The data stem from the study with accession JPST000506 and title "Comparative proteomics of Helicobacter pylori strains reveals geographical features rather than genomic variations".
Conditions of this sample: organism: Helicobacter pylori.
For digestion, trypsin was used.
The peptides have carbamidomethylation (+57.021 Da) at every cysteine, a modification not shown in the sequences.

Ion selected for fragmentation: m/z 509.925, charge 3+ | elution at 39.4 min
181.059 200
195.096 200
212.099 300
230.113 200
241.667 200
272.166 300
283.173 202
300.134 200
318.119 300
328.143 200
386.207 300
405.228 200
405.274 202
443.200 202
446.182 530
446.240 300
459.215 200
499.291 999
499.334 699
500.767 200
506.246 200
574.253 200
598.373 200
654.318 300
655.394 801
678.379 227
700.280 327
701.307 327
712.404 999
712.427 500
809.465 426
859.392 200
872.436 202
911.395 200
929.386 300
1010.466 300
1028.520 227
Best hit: MWQQSGPGGVINPR with an M+1 precursor
Confidence: about even
Alternatives: MWEQSGPGGVINPR - less likely
Another sequence also explains some of the peaks.
Peak annotations, assuming the first: 212.099 is int(NP); 272.166 is y2; 318.119 is b2; 386.207 is y3; 405.228 is y8^2+; 443.200 is int(WQQ); 446.182 is b3; 499.291 is y4; 574.253 is b4; 598.373 is y5; 655.394 is y6; 700.280 is b6-H2O; 712.404 is y7; 809.465 is y8; 911.395 is b9-H2O; 929.386 is b9; 1010.466 is b10-H2O